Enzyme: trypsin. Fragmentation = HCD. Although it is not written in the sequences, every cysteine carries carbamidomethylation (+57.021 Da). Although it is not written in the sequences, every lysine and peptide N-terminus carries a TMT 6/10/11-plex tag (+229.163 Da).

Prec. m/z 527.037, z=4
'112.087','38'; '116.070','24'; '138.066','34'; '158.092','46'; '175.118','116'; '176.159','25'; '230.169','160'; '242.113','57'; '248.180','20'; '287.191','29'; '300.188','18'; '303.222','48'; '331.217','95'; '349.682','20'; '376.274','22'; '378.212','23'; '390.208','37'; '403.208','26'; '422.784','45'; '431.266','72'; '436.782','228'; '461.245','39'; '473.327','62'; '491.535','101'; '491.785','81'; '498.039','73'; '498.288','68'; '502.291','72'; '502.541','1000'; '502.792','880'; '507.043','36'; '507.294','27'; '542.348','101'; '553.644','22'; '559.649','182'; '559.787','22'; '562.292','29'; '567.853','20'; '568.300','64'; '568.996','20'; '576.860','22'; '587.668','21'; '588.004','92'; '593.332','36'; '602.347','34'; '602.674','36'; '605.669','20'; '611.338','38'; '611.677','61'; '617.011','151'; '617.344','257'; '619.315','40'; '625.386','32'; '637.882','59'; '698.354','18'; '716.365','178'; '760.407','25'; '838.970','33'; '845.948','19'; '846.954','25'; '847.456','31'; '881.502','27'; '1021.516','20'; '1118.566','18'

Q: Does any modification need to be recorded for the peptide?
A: Yes. Modification list: phosphorylation on S7.

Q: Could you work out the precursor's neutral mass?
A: M = (m/z − 1.00728) × 4 = 2104.119 Da.

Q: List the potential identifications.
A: TPSKPPS(ph)RPGTASGAR
Estimated probability: 0.98

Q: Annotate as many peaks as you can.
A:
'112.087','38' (Imm-R-NH3); '116.070','24' (unassigned); '138.066','34' (unassigned); '158.092','46' (y1-NH3); '175.118','116' (y1); '176.159','25' (unassigned); '230.169','160' (tag ion); '242.113','57' (unassigned); '248.180','20' (unassigned); '287.191','29' (unassigned); '300.188','18' (unassigned); '303.222','48' (a1); '331.217','95' (b1); '349.682','20' (y8-H2O++); '376.274','22' (unassigned); '378.212','23' (unassigned); '390.208','37' (y4); '403.208','26' (unassigned); '422.784','45' (unassigned); '431.266','72' (unassigned); '436.782','228' (b4++); '461.245','39' (y5); '473.327','62' (unassigned); '491.535','101' (unassigned); '491.785','81' (unassigned); '498.039','73' (unassigned); '498.288','68' (unassigned); '502.291','72' (unassigned); '502.541','1000' (prec-H3PO4++++); '502.792','880' (prec-H3PO4++++ isotope); '507.043','36' (unassigned); '507.294','27' (unassigned); '542.348','101' (int PSK); '553.644','22' (unassigned); '559.649','182' (unassigned); '559.787','22' (unassigned); '562.292','29' (y6); '567.853','20' (unassigned); '568.300','64' (y12-H3PO4++); '568.996','20' (unassigned); '576.860','22' (unassigned); '587.668','21' (unassigned); '588.004','92' (unassigned); '593.332','36' (unassigned); '602.347','34' (unassigned); '602.674','36' (unassigned); '605.669','20' (unassigned); '611.338','38' (unassigned); '611.677','61' (unassigned); '617.011','151' (unassigned); '617.344','257' (unassigned); '619.315','40' (y7); '625.386','32' (unassigned); '637.882','59' (unassigned); '698.354','18' (y8-H2O); '716.365','178' (y8); '760.407','25' (unassigned); '838.970','33' (y15-H3PO4++); '845.948','19' (unassigned); '846.954','25' (unassigned); '847.456','31' (unassigned); '881.502','27' (b14-H3PO4++); '1021.516','20' (unassigned); '1118.566','18' (unassigned)

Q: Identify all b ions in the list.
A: b1 and b4.

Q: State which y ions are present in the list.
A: y1, y4, y5, y6, y7 and y8.

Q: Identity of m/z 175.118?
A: At m/z 175.118: y1, corresponding to the last residue (R), charge 1+.

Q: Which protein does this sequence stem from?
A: EF-hand domain-containing protein (CHLRE_02g141700v5, A0A2K3E450), residues 145 to 160.